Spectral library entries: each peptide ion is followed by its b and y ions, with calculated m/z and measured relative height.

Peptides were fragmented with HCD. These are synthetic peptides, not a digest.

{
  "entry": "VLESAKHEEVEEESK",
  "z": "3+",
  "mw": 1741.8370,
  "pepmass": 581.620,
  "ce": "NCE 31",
  "mz_array": [147.113,213.160,234.145,342.202,363.187,447.738,492.230,512.259,558.246,621.273,622.294,657.812,701.328,720.341,755.357,765.850,822.392,849.384,978.426,1115.485],
  "intensity_array": [3,24,12,2,3,1,3,2,7,5,6,8,30,5,2,100,44,5,5,9],
  "ann": ["y1","b2","y2","b3","y3","b8^2+","y4","b9^2+","y9^2+","y5","y10^2+","y11^2+","y12^2+","y6","b13^2+","y13^2+","y14^2+","y7","y8","y9"]
}

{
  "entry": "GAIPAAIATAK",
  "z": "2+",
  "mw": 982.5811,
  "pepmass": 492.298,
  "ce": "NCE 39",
  "mz_array": [129.066,147.113,218.150,242.150,319.198,339.203,371.727,390.235,410.240,481.277,503.319,574.356,645.393,742.446,855.530],
  "intensity_array": [11,24,22,10,44,15,60,55,13,8,26,74,100,96,2],
  "ann": ["b2","y1","y2","b3","y3","b4","y8^2+","y4","b5","b6","y5","y6","y7","y8","y9"]
}

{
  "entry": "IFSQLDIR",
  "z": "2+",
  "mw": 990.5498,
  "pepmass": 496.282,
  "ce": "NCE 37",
  "mz_array": [175.119,261.160,288.203,322.690,348.192,403.230,476.250,516.314,644.373,731.405,878.473],
  "intensity_array": [17,9,100,1,1,7,2,8,10,79,29],
  "ann": ["y1","b2","y2","y5^2+","b3","y3","b4","y4","y5","y6","y7"]
}

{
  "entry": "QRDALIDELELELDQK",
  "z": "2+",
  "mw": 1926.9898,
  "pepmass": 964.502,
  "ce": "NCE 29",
  "mz_array": [147.113,275.171,390.198,400.194,471.231,471.238,503.282,592.301,632.325,697.399,713.365,745.409,812.426,874.452,941.469,1054.553,1116.578,1183.595,1296.679,1425.722,1538.806,1653.833],
  "intensity_array": [18,100,48,13,18,18,50,31,37,15,16,41,57,16,17,20,36,67,39,58,29,68],
  "ann": ["y1","y2","y3","b3","b4","b8^2+","y4","b10^2+","y5","b6","b12^2+","y6","b7","y7","b8","b9","y9","b10","b11","b12","b13","b14"]
}

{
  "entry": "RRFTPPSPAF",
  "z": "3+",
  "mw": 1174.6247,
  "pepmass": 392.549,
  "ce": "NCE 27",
  "mz_array": [166.086,230.643,237.123,329.693,334.176,378.219,421.735,470.262,505.780,755.431,842.463],
  "intensity_array": [64,3,2,2,3,6,100,16,66,1,1],
  "ann": ["y1","b3^2+","y2","b5^2+","y3","b6^2+","b7^2+","b8^2+","b9^2+","b6","b7"]
}

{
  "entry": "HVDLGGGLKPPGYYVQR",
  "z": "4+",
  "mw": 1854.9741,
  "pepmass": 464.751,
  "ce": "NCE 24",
  "mz_array": [175.119,201.627,237.135,261.637,283.158,290.148,303.178,318.659,352.162,364.690,402.246,439.248,465.246,487.775,490.253,522.267,554.301,564.812,565.309,579.289,610.843,636.310,639.354,646.343,667.864,696.375,727.875,728.373,749.394,777.409,785.394,877.489,882.447,979.500],
  "intensity_array": [5,6,8,5,20,4,32,1,12,5,60,1,64,9,9,9,10,83,88,4,1,6,8,100,12,6,25,20,6,1,4,3,1,4],
  "ann": ["y1","y3^2+","b2","b5^2+","y4^2+","b6^2+","y2","b7^2+","b3","y5^2+","y3","b9^2+","b4","b10^2+","y8^2+","b5","y9^2+","b12^2+","y4","b6","y10^2+","b7","y11^2+","b13^2+","y12^2+","y13^2+","b14^2+","y5","b8","b15^2+","y6","b9","y7","y8"]
}